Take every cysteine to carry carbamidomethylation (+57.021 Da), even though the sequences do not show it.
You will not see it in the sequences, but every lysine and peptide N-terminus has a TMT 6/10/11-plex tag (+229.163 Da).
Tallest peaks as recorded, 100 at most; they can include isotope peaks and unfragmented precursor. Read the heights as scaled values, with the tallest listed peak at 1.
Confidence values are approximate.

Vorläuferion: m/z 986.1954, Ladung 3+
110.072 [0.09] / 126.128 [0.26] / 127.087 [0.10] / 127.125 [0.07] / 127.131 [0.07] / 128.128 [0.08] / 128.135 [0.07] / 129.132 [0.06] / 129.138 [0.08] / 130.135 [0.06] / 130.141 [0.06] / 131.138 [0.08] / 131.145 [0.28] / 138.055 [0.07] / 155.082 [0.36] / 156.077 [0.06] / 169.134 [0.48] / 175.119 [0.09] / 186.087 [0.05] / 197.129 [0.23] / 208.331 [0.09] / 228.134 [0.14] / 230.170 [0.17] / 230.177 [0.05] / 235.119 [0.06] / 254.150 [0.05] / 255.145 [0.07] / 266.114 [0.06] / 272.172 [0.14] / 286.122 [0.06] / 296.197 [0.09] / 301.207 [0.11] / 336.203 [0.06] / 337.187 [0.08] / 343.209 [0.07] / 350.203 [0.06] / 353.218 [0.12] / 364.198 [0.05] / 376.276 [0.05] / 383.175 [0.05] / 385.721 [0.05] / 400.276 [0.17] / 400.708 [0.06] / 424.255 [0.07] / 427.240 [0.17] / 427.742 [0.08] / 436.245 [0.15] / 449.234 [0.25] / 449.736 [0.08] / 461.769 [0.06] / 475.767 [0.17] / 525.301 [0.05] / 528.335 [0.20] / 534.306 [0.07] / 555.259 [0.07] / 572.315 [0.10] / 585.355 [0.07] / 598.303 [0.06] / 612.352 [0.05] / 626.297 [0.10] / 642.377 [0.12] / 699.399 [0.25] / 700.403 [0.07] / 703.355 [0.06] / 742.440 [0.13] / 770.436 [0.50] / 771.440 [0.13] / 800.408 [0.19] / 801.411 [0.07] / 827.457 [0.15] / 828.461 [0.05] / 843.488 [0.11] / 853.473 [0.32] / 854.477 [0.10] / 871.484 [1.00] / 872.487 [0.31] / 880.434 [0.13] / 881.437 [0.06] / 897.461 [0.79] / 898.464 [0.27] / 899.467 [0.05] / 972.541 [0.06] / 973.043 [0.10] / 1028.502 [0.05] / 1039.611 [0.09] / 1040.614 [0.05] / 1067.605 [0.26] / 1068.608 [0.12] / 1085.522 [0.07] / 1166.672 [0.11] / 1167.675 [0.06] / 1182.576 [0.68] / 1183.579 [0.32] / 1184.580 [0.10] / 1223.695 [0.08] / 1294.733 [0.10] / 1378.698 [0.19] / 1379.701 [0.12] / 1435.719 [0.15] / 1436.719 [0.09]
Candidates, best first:
1. AVQGGGATPVVGAVQGPVPGMPPMTQAPR (prob. 99%)
PTMs: only the fixed ones; Chemical formula: C126[13C]4H215N36[15N]O37S2; Matched intensity: 85%; Protein match: U1 small nuclear ribonucleoprotein A (SNRPA, P09012); Position in protein: 124-152; Protein's organism: Homo sapiens; Measured neutral mass: 2955.564 Da; Order taken from the database: P9-V10, V14-Q15, P17-V18, T25-Q26
Annotation:
126.128 reporter ion
127.087 internal GP-CO
127.125 reporter ion
127.131 reporter ion
128.128 reporter ion
128.135 reporter ion
129.132 reporter ion
129.138 reporter ion
130.135 reporter ion
130.141 reporter ion
131.138 reporter ion
131.145 reporter ion
155.082 internal GP
169.134 internal PV-CO
175.119 y1
186.087 internal QG
197.129 internal PV
228.134 internal VQ
230.170 intact tag
254.150 internal GPV
255.145 y2-NH3
272.172 y2
286.122 internal PGM
296.197 internal PVV
301.207 b1
343.209 y3
353.218 internal PVVG
383.175 internal PGMP
400.276 b2
400.708 y7^2
424.255 internal PVVGA
449.234 y8^2
449.736 y8^2 13C
528.335 b3
555.259 internal PPMTQ
572.315 y5
585.355 b4
626.297 internal PPMTQA
642.377 b5
699.399 b6
700.403 b6 13C
703.355 y6
742.440 a7
770.436 b7
771.440 b7 13C
800.408 y7
801.411 y7 13C
843.488 a8
853.473 b8-H2O
854.477 b8-H2O 13C
871.484 b8
872.487 b8 13C
880.434 y8-NH3
881.437 y8-NH3 13C
897.461 y8
898.464 y8 13C
899.467 y8 13C2
1028.502 y9
1039.611 a10
1040.614 a10 13C
1067.605 b10
1068.608 b10 13C
1085.522 y10
1166.672 b11
1167.675 b11 13C
1182.576 y11
1183.579 y11 13C
1184.580 y11 13C2
1223.695 b12
1294.733 b13
1378.698 y13
1379.701 y13 13C
1435.719 y14
1436.719 y14 13C

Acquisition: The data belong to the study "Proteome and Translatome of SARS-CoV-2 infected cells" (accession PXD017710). This sample is of Homo sapiens origin. Recorded for this sample: run type: fraction series; material: cells; fraction: 7. Proteolysis: trypsin. Instrument and fragmentation method: Q Exactive HF, HCD.